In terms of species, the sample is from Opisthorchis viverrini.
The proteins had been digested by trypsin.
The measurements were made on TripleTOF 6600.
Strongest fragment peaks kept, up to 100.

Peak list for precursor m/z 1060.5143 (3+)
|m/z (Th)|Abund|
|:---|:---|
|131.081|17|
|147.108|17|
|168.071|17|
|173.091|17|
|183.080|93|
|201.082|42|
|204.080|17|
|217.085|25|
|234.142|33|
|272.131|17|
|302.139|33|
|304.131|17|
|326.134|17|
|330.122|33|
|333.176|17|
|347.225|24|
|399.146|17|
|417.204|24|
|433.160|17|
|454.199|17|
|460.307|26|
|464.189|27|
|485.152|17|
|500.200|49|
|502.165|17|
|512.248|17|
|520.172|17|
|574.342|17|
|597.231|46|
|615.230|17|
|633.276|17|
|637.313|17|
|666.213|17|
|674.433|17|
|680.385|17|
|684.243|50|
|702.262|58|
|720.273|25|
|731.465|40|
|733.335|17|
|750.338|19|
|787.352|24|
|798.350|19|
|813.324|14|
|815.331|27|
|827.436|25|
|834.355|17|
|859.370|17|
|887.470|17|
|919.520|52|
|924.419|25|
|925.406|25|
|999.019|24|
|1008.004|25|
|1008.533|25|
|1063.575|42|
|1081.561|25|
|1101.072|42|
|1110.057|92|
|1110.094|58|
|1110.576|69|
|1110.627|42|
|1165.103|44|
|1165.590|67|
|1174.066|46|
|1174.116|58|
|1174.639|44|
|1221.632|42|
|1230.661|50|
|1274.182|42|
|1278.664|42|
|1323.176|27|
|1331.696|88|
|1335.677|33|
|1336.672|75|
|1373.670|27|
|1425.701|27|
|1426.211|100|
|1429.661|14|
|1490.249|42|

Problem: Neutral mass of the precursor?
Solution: By the relation M = (m/z − 1.00728) × 3, M is 3178.521 Da.

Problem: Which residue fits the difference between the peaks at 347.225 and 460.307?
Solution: The residue mass of leucine or isoleucine (L/I) is 113.084, which matches the gap of 113.082.

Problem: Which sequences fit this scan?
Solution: EAESTDSLQGFQLTHSLGGGTGSGMGTLLISK
Est. probability: 0.99

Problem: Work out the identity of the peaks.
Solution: b2-18 (183.080), y27^2+ (1331.696), y24-17^2+ (1165.590), b7-18 (702.262), y23^2+ (1110.094), y24^2+ (1174.116), y9 (919.520), y25^2+ (1230.661), b5-18 (500.200), y24-18^2+ (1165.103), y26^2+ (1274.182), y11 (1063.575), y23-18^2+ (1101.072), y13 (1221.632), y14 (1278.664), y30^2+ (1490.249), y7 (731.465), y15 (1335.677), y2 (234.142), a3 (302.139), b3 (330.122), y28-17^2+ (1373.670), b8-18 (815.331), y27-17^2+ (1323.176), y29^2+ (1425.701), y4 (460.307), b7 (720.273), y22^2+ (1081.561), y3 (347.225), y21-18^2+ (999.019), y6 (674.433), a2 (173.091), b4-18 (399.146), b6-18 (615.230), y19^2+ (887.470)

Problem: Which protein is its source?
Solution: Tubulin beta chain (T265_02106, A0A074ZWB8), residues 123 to 154; the same sequence is also encoded elsewhere (other genes: 1).

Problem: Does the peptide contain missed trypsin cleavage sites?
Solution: There are none.